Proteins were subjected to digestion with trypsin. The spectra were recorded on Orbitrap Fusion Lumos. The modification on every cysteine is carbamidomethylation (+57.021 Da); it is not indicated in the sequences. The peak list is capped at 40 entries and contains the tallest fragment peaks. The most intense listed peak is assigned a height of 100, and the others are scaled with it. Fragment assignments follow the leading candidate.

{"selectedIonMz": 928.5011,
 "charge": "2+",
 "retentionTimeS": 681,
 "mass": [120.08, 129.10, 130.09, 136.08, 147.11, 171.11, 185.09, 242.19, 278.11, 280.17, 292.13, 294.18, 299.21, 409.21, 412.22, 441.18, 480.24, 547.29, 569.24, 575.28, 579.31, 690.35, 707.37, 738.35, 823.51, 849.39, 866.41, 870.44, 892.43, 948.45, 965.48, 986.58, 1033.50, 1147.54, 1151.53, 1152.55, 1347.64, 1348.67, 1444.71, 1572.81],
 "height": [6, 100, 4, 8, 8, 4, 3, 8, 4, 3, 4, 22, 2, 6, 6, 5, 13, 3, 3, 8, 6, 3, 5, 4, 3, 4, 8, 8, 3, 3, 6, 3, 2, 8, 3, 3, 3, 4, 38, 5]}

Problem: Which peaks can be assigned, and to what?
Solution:
* 147.11 = y1
* 294.18 = y2
* 409.21 = y3
* 480.24 = y4
* 579.31 = y5
* 707.37 = y6
* 870.44 = y7
* 1033.50 = y8
* 1147.54 = y9
* 1444.71 = y12
* 1572.81 = y13
* 171.11 = b2
* 823.51 = b8
* 986.58 = b9
* 129.10 = y1-18
* 130.09 = y1-17
* 690.35 = y6-17
* 185.09 = internal PS
* 242.19 = internal IK
* 278.11 = internal NY
* 292.13 = internal YQ
* 299.21 = internal GIK
* 412.22 = internal PSIN
* 441.18 = internal NYY
* 569.24 = internal NYYQ
* 575.28 = internal PSINY
* 738.35 = internal PSINYY
* 120.08 = imm F
* 136.08 = imm Y

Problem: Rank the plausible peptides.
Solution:
1) LGIKPSINYYQVADFK (secure)

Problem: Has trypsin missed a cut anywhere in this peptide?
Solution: It has none.

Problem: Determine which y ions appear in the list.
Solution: y1, y2, y3, y4, y5, y6, y7, y8, y9, y12 and y13.